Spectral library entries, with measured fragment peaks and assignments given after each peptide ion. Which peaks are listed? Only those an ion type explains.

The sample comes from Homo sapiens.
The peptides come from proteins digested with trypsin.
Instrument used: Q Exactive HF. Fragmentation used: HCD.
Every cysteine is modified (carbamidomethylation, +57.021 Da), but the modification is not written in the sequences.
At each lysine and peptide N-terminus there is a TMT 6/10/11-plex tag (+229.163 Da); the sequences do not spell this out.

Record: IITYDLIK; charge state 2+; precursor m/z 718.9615
(136.076,37) <Imm-Y>
(215.139,27) <internal IT>
(230.170,999) <cleaved tag>
(279.098,12) <internal YD>
(315.259,291) <a1>
(343.254,402) <b1>
(359.249,13) <y1-17>
(376.276,326) <y1>
(380.145,72) <internal TYD>
(392.182,12) <internal YDL>
(428.343,39) <a2>
(456.338,200) <b2>
(489.360,117) <y2>
(493.229,45) <internal ITYD>
(529.392,16) <a3>
(539.376,35) <b3-18>
(557.386,104) <b3>
(602.444,199) <y3>
(702.439,25) <b4-18>
(835.476,385) <b5>
(880.535,53) <y5>
(920.566,26) <a6>
(948.560,98) <b6>
(981.582,90) <y6>
(1061.645,30) <b7>
(1094.666,62) <y7>
Probability: 98%

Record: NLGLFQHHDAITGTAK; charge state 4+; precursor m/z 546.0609
(110.072,999) <Imm-H>
(120.081,318) <Imm-F>
(159.076,83) <internal TG>
(230.170,436) <cleaved tag>
(253.093,241) <internal HD>
(275.125,56) <internal HH>
(294.189,79) <y4-18^2>
(324.130,84) <internal HDA>
(344.213,239) <b1>
(376.276,855) <y1>
(390.152,94) <internal HHD>
(429.302,50) <a2>
(431.229,84) <b9^3>
(447.313,588) <y2>
(457.297,129) <b2>
(461.189,43) <internal HHDA>
(514.319,472) <b3>
(520.298,72) <b7^2>
(548.361,116) <y3>
(587.372,113) <y4-18>
(588.828,44) <b8^2>
(599.408,96) <a4>
(605.383,216) <y4>
(627.403,455) <b4>
(637.336,41) <b9-18^2>
(637.828,54) <b9-17^2>
(646.341,655) <b9^2>
(681.860,181) <b10^2>
(688.419,82) <y5-18>
(706.429,120) <y5>
(746.475,54) <a5>
(774.471,223) <b5>
(874.538,58) <a6>
(902.530,397) <b6>
(1011.592,83) <a7>
(1039.589,169) <b7>
Probability: 99%

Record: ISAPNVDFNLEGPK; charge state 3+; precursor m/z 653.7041
(120.081,768) <Imm-F>
(200.139,68) <internal NL-28>
(212.103,208) <internal PN>
(215.103,40) <internal VD>
(228.134,51) <internal NL>
(230.170,436) <cleaved tag>
(235.108,153) <internal DF-28>
(237.168,67) <y2^2>
(262.119,117) <internal FN>
(263.103,46) <internal DF>
(311.171,29) <internal PNV>
(315.259,90) <a1>
(343.254,213) <b1>
(376.276,417) <y1>
(412.276,46) <b2-18>
(426.198,161) <internal PNVD>
(430.286,342) <b2>
(455.318,28) <y2-18>
(473.329,623) <y2>
(483.313,127) <b3-18>
(501.323,999) <b3>
(512.339,37) <y3-18>
(530.350,739) <y3>
(598.376,31) <b4>
(641.382,156) <y4-18>
(659.393,359) <y4>
(684.424,99) <a5>
(712.419,785) <b5>
(772.476,89) <y5>
(783.493,84) <a6>
(811.487,123) <b6>
(886.520,38) <y6>
(909.487,29) <b7-17>
(926.515,597) <b7>
(1073.583,36) <b8>
(1187.626,48) <b9>
Probability: 99%

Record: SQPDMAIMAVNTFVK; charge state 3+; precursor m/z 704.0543
(120.081,98) <Imm-F>
(143.118,37) <internal AV-28>
(157.134,16) <internal AI-28>
(171.113,19) <internal AV>
(175.090,41) <internal MA-28>
(185.128,14) <internal AI>
(188.103,14) <internal NT-28>
(198.087,43) <internal NT-18>
(203.085,53) <internal MA>
(213.087,41) <internal PD>
(214.119,27) <internal VN>
(216.098,59) <internal NT>
(217.137,23) <internal IM-28>
(230.170,257) <cleaved tag>
(245.132,27) <internal IM>
(316.169,17) <internal MAI>
(317.202,54) <b1>
(344.127,26) <internal PDM>
(345.156,19) <internal NTF-18>
(359.249,16) <y1-17>
(363.165,14) <internal NTF>
(376.276,474) <y1>
(415.164,19) <internal PDMA>
(417.266,38) <a2>
(427.250,25) <b2-18>
(445.261,255) <b2>
(475.344,395) <y2>
(622.413,210) <y3>
(657.340,556) <b4>
(723.460,110) <y4>
(760.386,31) <a5>
(788.381,366) <b5>
(819.492,40) <y5-18>
(820.474,56) <y5-17>
(831.423,110) <a6>
(837.503,115) <y5>
(841.410,16) <b6-18>
(859.418,999) <b6>
(919.545,18) <y6-17>
(936.572,32) <y6>
(944.507,41) <a7>
(972.502,340) <b7>
(1007.608,16) <y7>
(1103.542,72) <b8>
(1174.580,37) <b9>
Probability: 99%

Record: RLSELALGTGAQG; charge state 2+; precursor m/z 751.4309
(186.087,505) <y2-18>
(187.071,534) <y2-17>
(204.098,203) <y2>
(230.170,999) <cleaved tag>
(257.125,102) <y3-18>
(450.279,492) <b6^2>
(506.821,257) <b7^2>
(535.332,341) <b8^2>
(576.851,263) <b9-18^2>
(605.362,213) <b10-18^2>
(614.367,345) <b10^2>
(687.436,114) <a4>
(698.404,291) <b4-17>
(715.430,327) <b4>
(811.488,339) <b5-17>
(828.514,242) <b5>
(871.557,288) <a6>
(882.525,371) <b6-17>
(899.551,512) <b6>
(984.641,343) <a7>
(1012.638,132) <b7>
(1069.656,151) <b8>
(1199.734,104) <a10>
(1227.727,134) <b10>
Probability: 99%